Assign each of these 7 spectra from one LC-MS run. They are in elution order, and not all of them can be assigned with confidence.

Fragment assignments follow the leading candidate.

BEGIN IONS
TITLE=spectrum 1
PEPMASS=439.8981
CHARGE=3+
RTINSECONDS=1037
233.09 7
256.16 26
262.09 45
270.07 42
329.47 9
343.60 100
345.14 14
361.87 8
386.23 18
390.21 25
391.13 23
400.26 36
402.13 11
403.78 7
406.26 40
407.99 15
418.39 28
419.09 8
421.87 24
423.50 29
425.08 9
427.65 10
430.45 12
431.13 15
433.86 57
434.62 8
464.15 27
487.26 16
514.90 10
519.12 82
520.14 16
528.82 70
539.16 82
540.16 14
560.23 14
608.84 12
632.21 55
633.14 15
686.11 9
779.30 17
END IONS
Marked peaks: 262.09 = y2, 270.07 = b3²⁺, 343.60 = b4²⁺, 345.14 = b1, 390.21 = y6²⁺, 391.13 = y3, 400.26 = b5²⁺, 402.13 = b2, 433.86 = precursor-H2O³⁺, 464.15 = b6²⁺, 487.26 = y8²⁺, 519.12 = y4, 520.14 = y4 13C, 528.82 = b7²⁺, 539.16 = b3, 540.16 = b3 13C, 632.21 = y5, 633.14 = y5 13C, 686.11 = b4, 779.30 = y6
Interpretation: (+229.16)-DGHFLQESR 99%

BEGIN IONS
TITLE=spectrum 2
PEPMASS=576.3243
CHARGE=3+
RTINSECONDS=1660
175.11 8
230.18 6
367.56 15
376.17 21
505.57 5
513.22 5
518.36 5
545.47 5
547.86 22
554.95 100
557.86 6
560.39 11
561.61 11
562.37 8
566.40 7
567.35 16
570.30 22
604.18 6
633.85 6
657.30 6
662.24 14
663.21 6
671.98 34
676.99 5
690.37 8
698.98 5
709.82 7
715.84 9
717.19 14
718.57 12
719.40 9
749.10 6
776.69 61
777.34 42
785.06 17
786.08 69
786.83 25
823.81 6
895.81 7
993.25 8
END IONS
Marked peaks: 175.11 = y1, 367.56 = y4²⁺, 505.57 = y6²⁺, 570.30 = precursor-H2O³⁺, 604.18 = b3, 698.98 = y9²⁺, 717.19 = b4, 776.69 = b9²⁺
Interpretation: (+229.16)-TC(+57.02)ILFESK(+229.16)DR 98%

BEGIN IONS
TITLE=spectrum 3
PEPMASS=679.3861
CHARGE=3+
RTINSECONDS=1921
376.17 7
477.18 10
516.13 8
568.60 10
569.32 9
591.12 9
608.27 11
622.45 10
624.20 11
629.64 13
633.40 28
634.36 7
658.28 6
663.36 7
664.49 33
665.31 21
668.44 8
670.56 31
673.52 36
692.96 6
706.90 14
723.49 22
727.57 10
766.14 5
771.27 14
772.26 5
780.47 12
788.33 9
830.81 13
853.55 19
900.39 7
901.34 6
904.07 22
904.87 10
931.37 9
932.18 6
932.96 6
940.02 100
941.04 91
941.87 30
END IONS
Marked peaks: 376.17 = y1, 477.18 = y2, 568.60 = b6²⁺, 591.12 = b3, 624.20 = y3, 629.64 = y6²⁺, 633.40 = b7²⁺, 673.52 = precursor-H2O³⁺, 706.90 = b8²⁺, 723.49 = y8²⁺, 771.27 = y4, 772.26 = y4 13C, 780.47 = b9²⁺, 788.33 = y9²⁺, 830.81 = b10²⁺, 853.55 = y10²⁺, 900.39 = y5
Interpretation: (+229.16)-TMESTK(+229.16)EFFTK(+229.16) 99%

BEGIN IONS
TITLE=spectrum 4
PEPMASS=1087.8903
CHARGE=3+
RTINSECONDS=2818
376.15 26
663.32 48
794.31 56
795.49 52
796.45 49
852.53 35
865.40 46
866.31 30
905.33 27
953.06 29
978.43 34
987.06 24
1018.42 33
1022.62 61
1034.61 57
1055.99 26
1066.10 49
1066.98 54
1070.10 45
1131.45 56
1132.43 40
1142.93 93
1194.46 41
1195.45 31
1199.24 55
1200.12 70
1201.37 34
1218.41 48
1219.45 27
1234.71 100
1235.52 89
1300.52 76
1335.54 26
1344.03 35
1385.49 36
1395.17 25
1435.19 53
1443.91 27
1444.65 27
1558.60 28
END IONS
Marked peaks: 376.15 = y1, 663.32 = y4, 794.31 = y5, 852.53 = b12²⁺, 865.40 = y6, 866.31 = y6 13C, 905.33 = b5, 953.06 = b14²⁺, 978.43 = y7, 1018.42 = b6, 1022.62 = y16²⁺, 1034.61 = b15²⁺, 1066.10 = y17²⁺, 1131.45 = b7, 1132.43 = b7 13C, 1142.93 = b17²⁺, 1194.46 = y9, 1195.45 = y9 13C, 1199.24 = b18²⁺, 1218.41 = b8, 1219.45 = b8 13C, 1234.71 = b19²⁺, 1300.52 = b20²⁺, 1344.03 = b21²⁺, 1443.91 = b23²⁺, 1558.60 = y12
Interpretation: (+229.16)-NFNYHILSPC(+57.02)DLSNYTDLAMSTVK(+229.16) 99%

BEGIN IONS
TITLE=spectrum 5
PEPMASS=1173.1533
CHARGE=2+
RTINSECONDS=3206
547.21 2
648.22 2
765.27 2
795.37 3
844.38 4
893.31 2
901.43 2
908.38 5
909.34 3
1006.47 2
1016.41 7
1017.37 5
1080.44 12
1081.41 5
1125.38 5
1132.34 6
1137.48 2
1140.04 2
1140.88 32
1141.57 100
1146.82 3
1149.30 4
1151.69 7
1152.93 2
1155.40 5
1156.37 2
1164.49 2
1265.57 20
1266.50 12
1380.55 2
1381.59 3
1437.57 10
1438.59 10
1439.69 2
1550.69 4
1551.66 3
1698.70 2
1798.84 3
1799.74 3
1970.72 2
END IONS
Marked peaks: 893.31 = y6, 1006.47 = y7, 1140.88 = b7
Interpretation: (+229.16)-HRLEDMEQALSPSVFK(+229.16) 70% / anything else 30%

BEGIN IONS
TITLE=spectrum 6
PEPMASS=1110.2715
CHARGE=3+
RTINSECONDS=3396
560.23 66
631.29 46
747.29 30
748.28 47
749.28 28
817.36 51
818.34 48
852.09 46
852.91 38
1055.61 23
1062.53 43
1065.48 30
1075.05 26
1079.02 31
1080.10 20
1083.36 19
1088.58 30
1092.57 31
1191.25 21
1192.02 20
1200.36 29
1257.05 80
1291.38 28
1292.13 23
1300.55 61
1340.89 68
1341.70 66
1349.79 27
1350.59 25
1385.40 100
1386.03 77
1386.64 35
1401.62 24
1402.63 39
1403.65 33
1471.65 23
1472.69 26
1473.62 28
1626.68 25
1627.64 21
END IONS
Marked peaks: 560.23 = y3, 631.29 = y4, 817.36 = y6, 1055.61 = b16²⁺, 1088.58 = y9, 1191.25 = b19-H2O²⁺, 1200.36 = b19²⁺, 1257.05 = b20²⁺, 1300.55 = b21²⁺, 1349.79 = b22²⁺, 1385.40 = b23²⁺, 1401.62 = y12-H2O
Interpretation: (+229.16)-IYFPIRDSWNAGIM(+15.99)TVMSALSVAPSK(+229.16) 70% / (+229.16)-IYFPIRDSWNAGIMTVM(+15.99)SALSVAPSK(+229.16) 20%

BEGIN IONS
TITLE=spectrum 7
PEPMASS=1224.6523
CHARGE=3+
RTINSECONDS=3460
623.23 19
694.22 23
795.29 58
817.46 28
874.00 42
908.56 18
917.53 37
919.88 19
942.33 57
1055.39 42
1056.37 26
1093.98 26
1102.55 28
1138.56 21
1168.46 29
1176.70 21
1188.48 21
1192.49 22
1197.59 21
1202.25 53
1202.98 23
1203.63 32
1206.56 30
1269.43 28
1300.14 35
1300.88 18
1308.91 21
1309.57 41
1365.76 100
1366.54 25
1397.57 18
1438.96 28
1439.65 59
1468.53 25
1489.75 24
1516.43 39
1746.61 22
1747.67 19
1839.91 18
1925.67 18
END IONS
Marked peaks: 623.23 = y3, 694.22 = y4, 795.29 = y5, 817.46 = b9²⁺, 874.00 = b10²⁺, 917.53 = b11²⁺, 919.88 = y15²⁺, 942.33 = y6, 1055.39 = y7, 1056.37 = y7 13C, 1102.55 = b15²⁺, 1138.56 = b16²⁺, 1168.46 = y8, 1202.25 = b17²⁺, 1206.56 = y20-H2O²⁺, 1269.43 = y9, 1300.14 = b19-H2O²⁺, 1309.57 = b19²⁺, 1365.76 = b20²⁺, 1397.57 = y10, 1439.65 = b21²⁺, 1468.53 = y11 or b8-H2O, 1489.75 = b22²⁺, 1746.61 = b10, 1747.67 = b10 13C
Interpretation: (+229.16)-M(+15.99)K(+229.16)FDVFEDFISPTTAAQTLLFTAC(+57.02)SK(+229.16) 99%

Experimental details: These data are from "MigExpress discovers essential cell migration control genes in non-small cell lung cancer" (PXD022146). The sample derives from Homo sapiens. The sample: material: cultured cells (cell lysate); medium: RPMI with 10% FBS. Digested with trypsin. Fragmentation was carried out by CID, with Orbitrap Fusion Lumos as the instrument. Fragments were measured at unit resolution, so match them within 0.5 m/z.